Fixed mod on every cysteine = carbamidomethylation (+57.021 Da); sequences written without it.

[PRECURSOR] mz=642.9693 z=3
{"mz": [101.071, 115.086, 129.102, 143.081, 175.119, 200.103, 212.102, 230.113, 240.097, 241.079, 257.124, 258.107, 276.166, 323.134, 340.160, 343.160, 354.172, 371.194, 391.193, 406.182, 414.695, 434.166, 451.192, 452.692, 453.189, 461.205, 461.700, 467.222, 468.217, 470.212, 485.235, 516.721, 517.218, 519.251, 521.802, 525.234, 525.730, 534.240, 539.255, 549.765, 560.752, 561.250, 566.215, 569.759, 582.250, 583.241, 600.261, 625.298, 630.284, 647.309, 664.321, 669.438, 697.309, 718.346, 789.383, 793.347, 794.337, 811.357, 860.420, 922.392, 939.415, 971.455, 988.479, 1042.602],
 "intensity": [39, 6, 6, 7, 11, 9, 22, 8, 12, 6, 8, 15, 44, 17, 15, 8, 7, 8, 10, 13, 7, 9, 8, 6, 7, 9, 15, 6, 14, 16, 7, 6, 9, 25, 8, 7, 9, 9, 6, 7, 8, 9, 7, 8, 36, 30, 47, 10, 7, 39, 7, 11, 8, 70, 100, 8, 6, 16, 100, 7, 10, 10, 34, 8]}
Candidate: QELNDPNQQAAAQQDTR, probability 99%
Modifications: none; Explained intensity: 76%; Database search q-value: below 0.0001; From protein: Protein translocase subunit SecA (secA, A0A6N2WLR3); Position in protein: 1046-1062; Protein's organism: Bacteroides intestinalis; Order not shown by the fragments: Q1-E2
Labelled peaks:
175.119: y1
276.166: y2
391.193: y3
519.251: y4
647.309: y5
718.346: y6
789.383: y7
860.420: y8
988.479: y9
664.321: y12²⁺
258.107: b2
371.194: b3
485.235: b4
600.261: b5
697.309: b6
811.357: b7
939.415: b8
630.284: y5-NH3
971.455: y9-NH3
549.765: y10-H2O²⁺
240.097: b2-H2O
241.079: b2-NH3
467.222: b4-H2O
582.250: b5-H2O
793.347: b7-H2O
794.337: b7-NH3
922.392: b8-NH3
101.071: a1
230.113: a2
115.086: internal AA-CO
143.081: internal AA
200.103: internal QA
212.102: internal PN
257.124: internal QQ
340.160: internal PNQ
343.160: internal LND
468.217: internal PNQQ
539.255: internal PNQQA

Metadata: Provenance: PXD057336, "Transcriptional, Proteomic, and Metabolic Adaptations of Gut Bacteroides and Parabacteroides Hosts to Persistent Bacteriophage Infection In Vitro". Proteins were cut into peptides with trypsin. Spectra from Orbitrap Exploris 480, fragmentation method HCD.